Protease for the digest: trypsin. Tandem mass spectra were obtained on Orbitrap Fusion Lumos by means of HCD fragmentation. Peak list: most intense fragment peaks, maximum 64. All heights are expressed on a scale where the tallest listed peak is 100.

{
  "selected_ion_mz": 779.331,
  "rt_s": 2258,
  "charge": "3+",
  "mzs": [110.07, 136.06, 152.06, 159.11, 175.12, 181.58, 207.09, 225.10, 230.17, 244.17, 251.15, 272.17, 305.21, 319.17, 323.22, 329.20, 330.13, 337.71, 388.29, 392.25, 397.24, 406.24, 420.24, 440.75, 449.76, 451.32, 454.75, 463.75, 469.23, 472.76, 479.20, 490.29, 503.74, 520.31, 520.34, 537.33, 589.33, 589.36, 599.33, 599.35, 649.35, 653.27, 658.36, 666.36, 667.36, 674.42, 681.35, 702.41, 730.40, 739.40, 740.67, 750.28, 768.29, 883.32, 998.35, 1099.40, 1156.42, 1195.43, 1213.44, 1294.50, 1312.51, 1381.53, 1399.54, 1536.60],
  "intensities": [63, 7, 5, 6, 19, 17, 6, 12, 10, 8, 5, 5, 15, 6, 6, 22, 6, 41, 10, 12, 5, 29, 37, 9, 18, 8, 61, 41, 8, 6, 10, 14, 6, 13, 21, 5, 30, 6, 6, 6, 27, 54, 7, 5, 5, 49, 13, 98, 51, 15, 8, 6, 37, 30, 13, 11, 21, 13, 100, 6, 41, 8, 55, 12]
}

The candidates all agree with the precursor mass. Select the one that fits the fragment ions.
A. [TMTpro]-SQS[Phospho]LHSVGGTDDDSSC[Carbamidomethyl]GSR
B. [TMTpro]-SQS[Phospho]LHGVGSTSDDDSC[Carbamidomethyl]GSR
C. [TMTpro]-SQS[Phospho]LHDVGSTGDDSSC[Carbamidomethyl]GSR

A; [TMTpro]-SQS[Phospho]LHSVGGTDDDSSC[Carbamidomethyl]GSR. The b and y ions that match come to 16 for A, 10 for B and 11 for C.

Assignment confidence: 99%
Fragment ions: y12 = 1213.44, b4-H3PO4 = 702.41, immonium H = 110.07, y14 = 1399.54, y6 = 653.27, y13 = 1312.51, b6-H3PO4^2 = 463.75, b5-H3PO4^2 = 420.24, y7 = 768.29, b3-H3PO4 = 589.33, y8 = 883.32, y11 = 1156.42, y1 = 175.12, tag ion = 305.21, b2 = 520.31, y12-H2O = 1195.43, y9 = 998.35, y15 = 1536.60, b1 = 392.25, internal HS = 225.10, y10 = 1099.40, y4 = 479.20, y14-H2O = 1381.53, b5^2 = 469.23, y13-H2O = 1294.50, b6-H2O^2 = 503.74, y3 = 319.17, internal HS-H2O = 207.09, y7-H2O = 750.28, internal LH = 251.15